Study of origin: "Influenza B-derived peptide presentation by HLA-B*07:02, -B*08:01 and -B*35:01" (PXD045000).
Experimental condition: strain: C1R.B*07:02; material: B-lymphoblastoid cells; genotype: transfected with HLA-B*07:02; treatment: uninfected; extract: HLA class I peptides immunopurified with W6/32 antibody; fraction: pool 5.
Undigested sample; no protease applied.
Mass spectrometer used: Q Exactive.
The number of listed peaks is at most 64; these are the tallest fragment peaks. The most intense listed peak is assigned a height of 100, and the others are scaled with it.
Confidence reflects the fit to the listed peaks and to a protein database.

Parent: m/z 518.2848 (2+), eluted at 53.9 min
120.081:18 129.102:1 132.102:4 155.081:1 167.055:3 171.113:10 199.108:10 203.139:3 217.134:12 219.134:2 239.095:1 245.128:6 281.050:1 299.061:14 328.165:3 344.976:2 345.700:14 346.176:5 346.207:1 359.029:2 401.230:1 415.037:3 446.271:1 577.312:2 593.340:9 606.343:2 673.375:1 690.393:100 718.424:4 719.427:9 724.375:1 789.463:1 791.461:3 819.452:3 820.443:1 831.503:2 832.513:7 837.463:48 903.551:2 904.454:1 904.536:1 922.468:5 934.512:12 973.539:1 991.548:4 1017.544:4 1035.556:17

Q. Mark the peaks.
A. y1 +L (132.102) | y4 +RTG (446.271) | y5 +F (593.340) | y6 +P (690.393) | y6^2+ (345.700) | y7 +F (837.463) | y8 +P (934.512) | b2 +TP (199.108) | b3 +F (346.176) | y7-H2O (819.452) | y7-NH3 (820.443) | b3-H2O (328.165) | a2 (171.113) | prec (1035.556) | int. PF-CO (217.134) | int. PF (245.128) | int. PFR (401.230) | imm(F) (120.081)

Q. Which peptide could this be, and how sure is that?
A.
1) TPFPFRTGL (0.99)